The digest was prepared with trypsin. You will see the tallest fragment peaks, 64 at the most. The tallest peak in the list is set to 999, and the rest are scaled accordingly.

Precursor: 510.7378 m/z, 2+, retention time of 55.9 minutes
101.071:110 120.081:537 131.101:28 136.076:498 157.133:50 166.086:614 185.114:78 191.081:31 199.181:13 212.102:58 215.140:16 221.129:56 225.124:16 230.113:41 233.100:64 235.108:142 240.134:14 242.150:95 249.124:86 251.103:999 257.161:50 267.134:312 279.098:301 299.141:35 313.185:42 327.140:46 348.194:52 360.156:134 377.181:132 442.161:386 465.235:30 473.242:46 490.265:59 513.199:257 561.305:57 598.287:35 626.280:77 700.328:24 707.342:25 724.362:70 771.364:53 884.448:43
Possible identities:
#1 DYYALQTF (confidence 99%)
Modified residues: none
Matched intensity: 85%
Bonds covered: 6 of 7
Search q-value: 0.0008
Cleavage: one end was not made by the enzyme
Labelled peaks: 101.071 imm Q | 120.081 imm F | 136.076 imm Y | 166.086 y1 | 212.102 internal-QT-H2O | 230.113 internal-QT | 235.108 internal-YA | 242.150 internal-LQ | 249.124 y2-H2O | 251.103 a2 | 267.134 y2 | 279.098 b2 | 313.185 internal-ALQ | 348.194 internal-YAL | 377.181 y3-H2O | 442.161 b3 | 490.265 y4-H2O | 513.199 b4 | 561.305 y5-H2O | 598.287 a5 | 626.280 b5 | 724.362 y6-H2O